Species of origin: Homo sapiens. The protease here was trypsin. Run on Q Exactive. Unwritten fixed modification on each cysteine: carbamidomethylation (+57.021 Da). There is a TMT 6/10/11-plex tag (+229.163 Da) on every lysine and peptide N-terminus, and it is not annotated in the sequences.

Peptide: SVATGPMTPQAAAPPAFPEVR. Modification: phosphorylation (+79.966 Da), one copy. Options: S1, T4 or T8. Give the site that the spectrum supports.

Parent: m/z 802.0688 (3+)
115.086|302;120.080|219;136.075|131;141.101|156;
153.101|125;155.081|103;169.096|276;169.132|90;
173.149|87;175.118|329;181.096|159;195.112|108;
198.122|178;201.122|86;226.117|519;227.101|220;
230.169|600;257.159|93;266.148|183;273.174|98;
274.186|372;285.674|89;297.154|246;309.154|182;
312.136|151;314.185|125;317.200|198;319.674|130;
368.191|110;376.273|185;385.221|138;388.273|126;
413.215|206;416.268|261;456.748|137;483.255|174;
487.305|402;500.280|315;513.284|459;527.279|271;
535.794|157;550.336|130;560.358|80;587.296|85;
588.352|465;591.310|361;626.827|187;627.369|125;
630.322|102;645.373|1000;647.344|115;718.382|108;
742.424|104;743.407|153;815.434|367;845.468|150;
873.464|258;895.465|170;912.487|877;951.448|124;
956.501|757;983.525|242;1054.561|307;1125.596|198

Localization to T8 is in line with b4 at 588.352, b5 at 645.373 and b7 at 873.464; localization to T4 is not. The ions b3 at 487.305, b4 at 588.352 and b5 at 645.373 fit T8 and not S1. Site: T8. Peptide: SVATGPMT(ph)PQAAAPPAFPEVR.

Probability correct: 99%
Marked peaks:
120.080: immonium F
141.101: AP-CO internal
155.081: GP internal
169.096: AP internal
175.118: y1
195.112: PP internal
198.122: PQ-CO internal
226.117: PQ internal
227.101: PE internal
230.169: whole tag
257.159: y2-NH3
266.148: APP internal
274.186: y2
297.154: PQA internal
317.200: b1
368.191: PQAA internal
385.221: y3-H2O
388.273: a2
413.215: PPAF internal
416.268: b2
456.748: y8 2+
483.255: y4-NH3
487.305: b3
500.280: y4
560.358: a4
588.352: b4
627.369: b5-H2O
630.322: y5-NH3
645.373: b5
647.344: y5
718.382: y6
742.424: b6
815.434: y7
845.468: a7
873.464: b7
895.465: y8-NH3
912.487: y8
956.501: b8-H3PO4
983.525: y9
1054.561: y10
1125.596: y11